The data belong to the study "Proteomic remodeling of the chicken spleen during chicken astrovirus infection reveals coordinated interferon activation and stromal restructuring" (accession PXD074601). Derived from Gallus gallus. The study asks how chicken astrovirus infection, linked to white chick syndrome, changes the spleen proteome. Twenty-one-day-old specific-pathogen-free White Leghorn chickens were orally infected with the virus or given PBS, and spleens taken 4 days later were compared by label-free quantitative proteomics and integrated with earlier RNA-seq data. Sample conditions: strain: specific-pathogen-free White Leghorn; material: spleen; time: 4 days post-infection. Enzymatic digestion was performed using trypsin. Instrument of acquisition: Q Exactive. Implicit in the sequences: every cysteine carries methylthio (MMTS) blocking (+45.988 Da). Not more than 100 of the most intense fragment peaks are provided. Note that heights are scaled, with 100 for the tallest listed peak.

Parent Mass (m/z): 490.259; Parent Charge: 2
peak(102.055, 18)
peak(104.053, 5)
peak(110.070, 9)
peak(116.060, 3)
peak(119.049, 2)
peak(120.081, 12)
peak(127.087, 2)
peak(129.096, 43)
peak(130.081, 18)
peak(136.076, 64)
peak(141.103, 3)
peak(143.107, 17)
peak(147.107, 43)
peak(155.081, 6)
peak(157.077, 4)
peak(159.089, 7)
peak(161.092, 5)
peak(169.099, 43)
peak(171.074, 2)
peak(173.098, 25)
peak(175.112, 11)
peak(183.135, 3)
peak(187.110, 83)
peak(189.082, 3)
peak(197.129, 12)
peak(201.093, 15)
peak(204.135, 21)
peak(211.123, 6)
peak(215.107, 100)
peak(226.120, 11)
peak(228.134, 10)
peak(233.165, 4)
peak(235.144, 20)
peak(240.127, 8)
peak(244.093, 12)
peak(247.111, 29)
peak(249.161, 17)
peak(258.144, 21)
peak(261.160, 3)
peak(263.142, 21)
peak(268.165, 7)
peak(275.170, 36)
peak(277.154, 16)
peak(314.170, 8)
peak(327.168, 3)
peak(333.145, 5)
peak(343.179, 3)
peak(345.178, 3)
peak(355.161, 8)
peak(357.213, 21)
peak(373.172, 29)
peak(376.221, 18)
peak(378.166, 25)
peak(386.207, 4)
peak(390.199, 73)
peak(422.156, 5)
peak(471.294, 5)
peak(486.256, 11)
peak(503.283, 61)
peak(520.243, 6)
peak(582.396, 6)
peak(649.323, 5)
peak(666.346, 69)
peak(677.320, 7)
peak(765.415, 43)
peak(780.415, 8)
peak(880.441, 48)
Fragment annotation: 187.11 -> a2; 390.20 -> y3; 666.35 -> y5; 136.08 -> imm Y; 503.28 -> y4; 880.44 -> y7; 765.42 -> y6; 373.17 -> y3-NH3; 378.17 -> internal DVY; 258.14 -> y2-H2O; 376.22 -> internal VYL; 102.06 -> imm E; 249.16 -> internal YL-CO; 277.15 -> internal YL; 244.09 -> internal NE; 486.26 -> y4-NH3; 228.13 -> internal LN; 314.17 -> b3; 520.24 -> internal YLNE; 649.32 -> y5-NH3
ID: VDVYLNEK
Match probability: 0.99
Modified residues: none; Calculated monoisotopic mass: 978.5022 Da; Share of listed intensity explained: 50%; Bonds covered: 5 of 7; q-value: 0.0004; Order not shown by the fragments: N6-K8